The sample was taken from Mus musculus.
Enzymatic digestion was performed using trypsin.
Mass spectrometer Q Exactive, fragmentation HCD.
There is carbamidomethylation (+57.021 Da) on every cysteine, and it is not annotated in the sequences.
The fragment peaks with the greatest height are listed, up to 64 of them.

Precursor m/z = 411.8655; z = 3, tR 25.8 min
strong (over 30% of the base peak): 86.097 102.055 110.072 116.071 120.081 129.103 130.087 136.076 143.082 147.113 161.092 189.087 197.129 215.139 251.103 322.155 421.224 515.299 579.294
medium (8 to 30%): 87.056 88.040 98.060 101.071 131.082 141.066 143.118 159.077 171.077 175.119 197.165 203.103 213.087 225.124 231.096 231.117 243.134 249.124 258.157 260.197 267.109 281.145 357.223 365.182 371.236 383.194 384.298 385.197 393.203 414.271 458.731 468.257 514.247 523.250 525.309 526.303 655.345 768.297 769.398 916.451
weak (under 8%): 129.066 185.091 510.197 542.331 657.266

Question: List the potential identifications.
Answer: STEFNEHELK (confident)

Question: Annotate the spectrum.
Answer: 86.10 = immonium L/I, 87.06 = immonium N, 102.06 = immonium E, 110.07 = immonium H, 120.08 = immonium F, 129.10 = y1-H2O, 130.09 = y1-NH3, 147.11 = y1, 161.09 = a2, 171.08 = b2-H2O, 189.09 = b2, 260.20 = y2, 371.24 = y3-H2O, 385.20 = y6 2+, 458.73 = y7 2+, 510.20 = int NEHE, 514.25 = y8-H2O 2+, 523.25 = y8 2+, 526.30 = y4, 655.35 = y5, 769.40 = y6, 916.45 = y7

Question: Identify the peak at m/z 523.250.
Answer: The peak at m/z 523.250 is the ion y8 2+, which here means the last 8 residues (EFNEHELK), charge 2+.

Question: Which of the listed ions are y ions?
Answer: y1, y2, y4, y5, y6, y7 and y8.